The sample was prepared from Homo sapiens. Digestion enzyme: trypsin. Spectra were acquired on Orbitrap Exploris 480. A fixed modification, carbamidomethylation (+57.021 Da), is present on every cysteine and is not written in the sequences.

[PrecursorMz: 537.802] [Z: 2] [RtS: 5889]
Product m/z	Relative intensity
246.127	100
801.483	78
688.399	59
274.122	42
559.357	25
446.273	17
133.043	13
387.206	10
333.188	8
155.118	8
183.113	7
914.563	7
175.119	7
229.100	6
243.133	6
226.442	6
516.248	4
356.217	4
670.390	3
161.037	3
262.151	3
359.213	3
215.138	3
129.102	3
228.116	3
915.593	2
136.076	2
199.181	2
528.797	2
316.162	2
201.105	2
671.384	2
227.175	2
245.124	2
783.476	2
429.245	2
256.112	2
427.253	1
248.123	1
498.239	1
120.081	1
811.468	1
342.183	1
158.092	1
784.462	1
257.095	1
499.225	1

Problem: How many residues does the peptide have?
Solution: 9 residues long.

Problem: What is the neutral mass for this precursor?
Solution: Computed: 1073.589 Da. Method: (m/z − 1.00728) × 2.

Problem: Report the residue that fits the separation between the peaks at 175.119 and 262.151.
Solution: For a gap of 87.032, the match is serine (S), with residue mass 87.032.

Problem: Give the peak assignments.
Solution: 133.043 a1+ | 158.092 y1-NH3+ | 175.119 y1+ | 199.181 internal-LI-CO | 215.138 internal-IE-CO | 227.175 internal-LI | 243.133 internal-IE | 245.124 y2-NH3+ | 246.127 a2+ | 256.112 b2-H2O+ | 262.151 y2+ | 274.122 b2+ | 316.162 y3-NH3+ | 333.188 y3+ | 356.217 internal-LIE | 359.213 a3+ | 387.206 b3+ | 427.253 internal-EILA | 429.245 y4-NH3+ | 446.273 y4+ | 498.239 b4-H2O+ | 516.248 b4+ | 528.797 precursor-H2O++ | 559.357 y5+ | 670.390 y6-H2O+ | 688.399 y6+ | 783.476 y7-H2O+ | 784.462 y7-NH3+ | 801.483 y7+ | 914.563 y8+

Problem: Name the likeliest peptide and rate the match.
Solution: CLIEILASR
Confidence: 0.99

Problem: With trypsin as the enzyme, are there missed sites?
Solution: None present.

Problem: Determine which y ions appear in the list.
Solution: y1, y2, y3, y4, y5, y6, y7 and y8.

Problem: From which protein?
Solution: Annexin A11 (ANXA11, P50995), residues 294 to 302 (other genes whose proteins hold it: 3).

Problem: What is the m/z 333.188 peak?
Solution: m/z 333.188 = y3+; the last 3 residues (ASR), charge 1+.